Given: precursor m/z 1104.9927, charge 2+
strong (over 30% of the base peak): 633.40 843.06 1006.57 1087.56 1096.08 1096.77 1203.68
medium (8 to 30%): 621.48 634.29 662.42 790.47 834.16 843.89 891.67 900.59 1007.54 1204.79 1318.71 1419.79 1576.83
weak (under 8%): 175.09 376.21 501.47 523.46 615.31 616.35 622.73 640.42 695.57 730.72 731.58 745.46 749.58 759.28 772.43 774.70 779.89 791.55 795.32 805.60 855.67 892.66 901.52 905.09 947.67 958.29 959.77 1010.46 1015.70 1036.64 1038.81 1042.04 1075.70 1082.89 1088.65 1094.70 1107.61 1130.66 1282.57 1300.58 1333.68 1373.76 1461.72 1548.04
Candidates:
1. FFDDHKTN(deam)GAQAAGDQGLC(cam)R (confident, 98%)
Formula: C92H137N29O33S
Calculated monoisotopic mass: 2207.9654 Da
Error: +2.5 ppm
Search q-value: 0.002
From protein: Uncharacterized protein (BK022_23385, A0A1S1P0S4)
Position in protein: 14-33
Organism: Methylorubrum extorquens
Stretches of unproven order: G9-A10, Q16-R20
Fragment annotation:
633.40,y_5
805.60,y_7 +GD
947.67,y_9 +AA
1075.70,y_10 +Q
1203.68,y_12 +GA
1318.71,y_13 +N(deam)
1419.79,y_14 +T
774.70,y_15(2+) +K
843.06,y_16(2+) +H
900.59,y_17(2+) +D
958.29,y_18(2+) +D
662.42,b_5
790.47,b_6 +K
1006.57,b_8 +TN(deam)
1333.68,b_12
1461.72,b_14 +AG
1576.83,b_15 +D
616.35,y_5-NH3
834.16,y_16-H2O(2+)
772.43,b_6-H2O
891.67,b_7 or y_17-H2O(2+)
1096.08,precursor-H2O(2+)
634.29,y_5 13C
791.55,b_6 13C
1007.54,b_8 13C
1204.79,y_12 13C

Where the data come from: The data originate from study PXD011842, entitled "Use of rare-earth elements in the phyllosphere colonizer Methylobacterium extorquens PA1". The origin of the sample is Methylorubrum extorquens PA1. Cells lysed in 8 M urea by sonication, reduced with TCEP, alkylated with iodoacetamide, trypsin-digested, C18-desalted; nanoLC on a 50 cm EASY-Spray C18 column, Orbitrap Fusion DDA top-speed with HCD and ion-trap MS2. Sample details: strain: PA1; material: bacterial cells. Protein digestion was performed with trypsin. MS instrument: Orbitrap Fusion | fragmentation: HCD. MS2 resolution: low (0.5 m/z tolerance).